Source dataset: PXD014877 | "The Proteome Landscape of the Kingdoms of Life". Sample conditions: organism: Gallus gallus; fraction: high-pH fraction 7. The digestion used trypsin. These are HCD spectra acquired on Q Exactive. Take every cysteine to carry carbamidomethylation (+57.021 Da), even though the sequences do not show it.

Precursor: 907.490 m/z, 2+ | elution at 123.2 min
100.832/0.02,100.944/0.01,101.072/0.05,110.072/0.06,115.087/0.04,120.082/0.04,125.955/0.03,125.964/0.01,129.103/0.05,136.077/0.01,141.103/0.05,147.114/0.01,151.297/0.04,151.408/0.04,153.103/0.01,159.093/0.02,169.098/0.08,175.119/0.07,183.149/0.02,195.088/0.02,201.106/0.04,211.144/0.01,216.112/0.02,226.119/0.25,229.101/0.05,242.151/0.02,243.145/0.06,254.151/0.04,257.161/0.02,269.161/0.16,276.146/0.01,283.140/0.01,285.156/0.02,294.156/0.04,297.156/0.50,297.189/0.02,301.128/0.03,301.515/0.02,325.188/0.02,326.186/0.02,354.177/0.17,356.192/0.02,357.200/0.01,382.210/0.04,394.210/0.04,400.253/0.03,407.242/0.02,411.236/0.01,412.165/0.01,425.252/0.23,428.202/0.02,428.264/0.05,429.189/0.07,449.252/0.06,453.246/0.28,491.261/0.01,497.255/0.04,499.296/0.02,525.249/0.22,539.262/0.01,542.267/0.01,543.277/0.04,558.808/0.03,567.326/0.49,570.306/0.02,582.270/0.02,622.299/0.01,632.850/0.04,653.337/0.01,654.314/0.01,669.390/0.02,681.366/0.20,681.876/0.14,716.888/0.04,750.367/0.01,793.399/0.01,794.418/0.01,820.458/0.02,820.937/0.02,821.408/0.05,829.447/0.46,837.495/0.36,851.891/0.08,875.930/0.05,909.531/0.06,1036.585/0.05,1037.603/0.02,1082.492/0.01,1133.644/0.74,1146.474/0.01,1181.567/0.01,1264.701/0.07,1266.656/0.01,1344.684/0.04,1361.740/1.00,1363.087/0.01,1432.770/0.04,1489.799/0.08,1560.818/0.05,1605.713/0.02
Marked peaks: y1 (175.12), y4 (428.26), y5 (499.30), y9 (837.50), y11 (1036.59), y12 (1133.64), y12^2 (567.33), y13 (1264.70), y13^2 (632.85), y14 (1361.74), y14^2 (681.37), y15 (1432.77), y15^2 (716.89), y16 (1489.80), y17 (1560.82), y18^2 (829.45), b3 (254.15), b4 (325.19), b5 (382.21), b6 (453.25), y2-NH3 (257.16), y4-NH3 (411.24), y9-NH3 (820.46), y12-NH3^2 (558.81), y18-NH3^2 (820.94), a2 (129.10), a6 (425.25), int PA-CO (141.10), int PA (169.10), int PM-CO (201.11), int PQ (226.12), int PM (229.10), int AGL (242.15), int PQA (297.16), int PQAP (394.21), int PMPQA (525.25), int PMPQAP (622.30), Q immonium (101.07)
Sequence: GVPAGAPMPQAPAGLAGPVR
Posterior probability: 99%
Modifications: none
Molecular formula: C80H132N24O22S
Calculated monoisotopic mass: 1812.9669 Da
Matched intensity: 75%
Bond coverage: 12 of 19
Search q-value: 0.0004